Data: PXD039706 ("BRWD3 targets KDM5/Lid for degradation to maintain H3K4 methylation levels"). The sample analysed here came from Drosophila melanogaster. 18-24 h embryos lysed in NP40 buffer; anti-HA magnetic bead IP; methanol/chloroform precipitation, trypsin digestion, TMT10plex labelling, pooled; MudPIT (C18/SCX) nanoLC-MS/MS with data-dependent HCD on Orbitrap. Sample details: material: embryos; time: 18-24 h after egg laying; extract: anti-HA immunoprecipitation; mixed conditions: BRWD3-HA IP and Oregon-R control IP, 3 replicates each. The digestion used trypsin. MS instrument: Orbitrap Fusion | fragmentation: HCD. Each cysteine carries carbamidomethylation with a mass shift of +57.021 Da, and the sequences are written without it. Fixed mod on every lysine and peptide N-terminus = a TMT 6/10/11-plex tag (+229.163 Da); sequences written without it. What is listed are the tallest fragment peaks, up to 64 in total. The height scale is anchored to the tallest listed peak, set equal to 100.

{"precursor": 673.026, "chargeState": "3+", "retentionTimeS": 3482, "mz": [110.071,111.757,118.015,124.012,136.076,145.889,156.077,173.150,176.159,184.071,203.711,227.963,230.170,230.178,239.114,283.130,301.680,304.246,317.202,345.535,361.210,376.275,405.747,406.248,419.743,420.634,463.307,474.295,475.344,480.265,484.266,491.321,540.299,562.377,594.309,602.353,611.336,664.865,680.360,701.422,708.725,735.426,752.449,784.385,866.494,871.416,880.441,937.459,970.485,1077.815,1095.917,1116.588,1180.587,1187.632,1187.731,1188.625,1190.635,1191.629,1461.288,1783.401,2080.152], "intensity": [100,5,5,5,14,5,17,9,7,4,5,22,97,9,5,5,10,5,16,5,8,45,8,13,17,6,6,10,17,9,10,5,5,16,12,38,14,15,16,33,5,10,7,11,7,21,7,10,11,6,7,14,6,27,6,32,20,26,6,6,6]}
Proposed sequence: MIQVHELGAEGCSK
Posterior probability: 99%
Modified residues: only the fixed ones | Monoisotopic mass: 2016.0538 Da | Matched intensity: 47% | Bonds covered: 11 of 13 | Protein's organism: Drosophila melanogaster | Precursor neutral mass: 2016.056 Da | Order not fixed by the main ion series: A9-E10, G11-C12
Fragment annotation: 376.275 -> y1 | 463.307 -> y2 | 680.360 -> y4 | 880.441 -> y6 | 937.459 -> y7 | 361.210 -> b1 | 474.295 -> b2 | 602.353 -> b3 | 701.422 -> b4 | 419.743 -> b5++ | 484.266 -> b6++ | 1191.629 -> b9-NH3 | 110.071 -> immonium H | 230.170 -> tag ion